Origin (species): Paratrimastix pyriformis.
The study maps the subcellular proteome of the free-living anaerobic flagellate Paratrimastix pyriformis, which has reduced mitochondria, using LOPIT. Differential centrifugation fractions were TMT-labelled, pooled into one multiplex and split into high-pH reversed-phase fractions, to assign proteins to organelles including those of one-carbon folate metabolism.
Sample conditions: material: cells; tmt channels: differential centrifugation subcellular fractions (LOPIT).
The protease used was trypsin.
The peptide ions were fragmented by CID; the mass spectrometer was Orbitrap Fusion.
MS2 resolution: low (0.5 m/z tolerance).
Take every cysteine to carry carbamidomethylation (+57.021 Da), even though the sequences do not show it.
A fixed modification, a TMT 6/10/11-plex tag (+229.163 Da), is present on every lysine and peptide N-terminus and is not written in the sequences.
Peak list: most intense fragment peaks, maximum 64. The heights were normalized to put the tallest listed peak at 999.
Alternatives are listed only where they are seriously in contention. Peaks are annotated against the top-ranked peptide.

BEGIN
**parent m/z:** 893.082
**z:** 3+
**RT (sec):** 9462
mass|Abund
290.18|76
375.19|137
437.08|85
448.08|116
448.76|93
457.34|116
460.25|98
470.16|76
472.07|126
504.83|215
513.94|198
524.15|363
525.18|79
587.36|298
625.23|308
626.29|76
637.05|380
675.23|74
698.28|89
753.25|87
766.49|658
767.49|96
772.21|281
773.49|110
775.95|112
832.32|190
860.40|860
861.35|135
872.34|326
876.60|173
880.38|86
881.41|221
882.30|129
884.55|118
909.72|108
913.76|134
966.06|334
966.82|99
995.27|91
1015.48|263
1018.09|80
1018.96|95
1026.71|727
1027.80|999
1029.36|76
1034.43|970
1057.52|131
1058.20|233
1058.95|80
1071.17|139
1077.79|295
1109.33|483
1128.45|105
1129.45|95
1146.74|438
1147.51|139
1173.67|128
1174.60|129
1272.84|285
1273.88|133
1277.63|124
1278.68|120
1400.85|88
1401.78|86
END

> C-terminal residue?
Arginine (R).

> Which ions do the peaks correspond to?
1026.71 b7, 766.49 b11++, 1146.74 y9, 637.05 b9++, 524.15 y4, 625.23 y5, 1077.79 b16++, 1272.84 b9, 772.21 y6, 1015.48 y8, 832.32 b12++, 1273.88 b9 13C, 1173.67 b8, 1277.63 y10, 1278.68 y10 13C, 1128.45 y9-H2O, 1129.45 y9-H2O 13C, 698.28 b4, 1400.85 b10, 753.25 y12++, 1401.78 b10 13C, 437.08 y3, 1018.09 b15-H2O++, 525.18 y4 13C, 626.29 y5 13C, 290.18 y2

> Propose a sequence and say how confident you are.
QNPENTIFVQMMDQFTSM(+15.99)DR
Certainty: firm, 99%

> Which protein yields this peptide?
E3 ubiquitin-protein ligase HERC2 (PAPYR_6903, A0ABQ8UH86), residues 3794 to 3813.